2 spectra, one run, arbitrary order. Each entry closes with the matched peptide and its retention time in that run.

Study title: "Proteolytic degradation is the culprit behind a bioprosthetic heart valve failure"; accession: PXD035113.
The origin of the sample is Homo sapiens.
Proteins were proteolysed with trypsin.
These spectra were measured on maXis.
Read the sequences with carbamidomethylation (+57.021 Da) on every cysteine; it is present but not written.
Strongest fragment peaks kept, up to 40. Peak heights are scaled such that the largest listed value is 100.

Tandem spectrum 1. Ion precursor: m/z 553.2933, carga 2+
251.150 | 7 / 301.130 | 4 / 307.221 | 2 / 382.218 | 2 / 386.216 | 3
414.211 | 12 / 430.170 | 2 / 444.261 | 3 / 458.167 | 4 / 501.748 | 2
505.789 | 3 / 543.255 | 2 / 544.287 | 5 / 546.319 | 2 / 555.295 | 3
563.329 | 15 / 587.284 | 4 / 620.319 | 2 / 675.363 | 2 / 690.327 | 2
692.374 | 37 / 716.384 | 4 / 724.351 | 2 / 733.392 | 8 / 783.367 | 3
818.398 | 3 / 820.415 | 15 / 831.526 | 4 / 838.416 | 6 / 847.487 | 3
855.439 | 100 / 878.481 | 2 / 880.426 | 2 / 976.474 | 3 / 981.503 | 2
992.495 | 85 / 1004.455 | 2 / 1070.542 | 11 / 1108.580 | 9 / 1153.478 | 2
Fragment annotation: 563.329 is y_4+; 692.374 is y_5+; 855.439 is y_6+; 992.495 is y_7+; 251.150 is b_2+; 414.211 is b_3+; 543.255 is b_4+; 690.327 is b_5+; 838.416 is y_6-NH3+; 386.216 is a_3+; 544.287 is prec-H2O++; 301.130 is int(HY); 430.170 is int(HYE)
Peptide: LHYEFLQR 99%
RT: 28.5 min

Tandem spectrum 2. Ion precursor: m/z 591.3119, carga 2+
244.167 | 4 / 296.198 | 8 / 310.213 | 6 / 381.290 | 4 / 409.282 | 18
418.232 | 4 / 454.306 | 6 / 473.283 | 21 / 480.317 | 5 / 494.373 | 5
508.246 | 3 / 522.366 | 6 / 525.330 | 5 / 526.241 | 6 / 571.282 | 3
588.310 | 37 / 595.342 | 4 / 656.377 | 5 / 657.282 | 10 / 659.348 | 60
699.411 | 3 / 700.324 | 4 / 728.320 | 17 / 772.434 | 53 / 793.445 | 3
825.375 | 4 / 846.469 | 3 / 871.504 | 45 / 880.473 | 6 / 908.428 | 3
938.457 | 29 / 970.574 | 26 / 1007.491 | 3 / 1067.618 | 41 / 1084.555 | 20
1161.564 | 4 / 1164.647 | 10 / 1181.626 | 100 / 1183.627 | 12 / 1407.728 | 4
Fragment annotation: 244.167 is y_2+; 454.306 is y_4+; 525.330 is y_5+; 656.377 is y_6+; 793.445 is y_7+; 880.473 is y_8+; 1084.555 is y_10+; 526.241 is b_5+; 657.282 is b_6+; 728.320 is b_7+; 825.375 is b_8+; 938.457 is b_9+; 700.324 is a_7+
Peptide: PGFSHMAPLPK 99%
RT: 25.3 min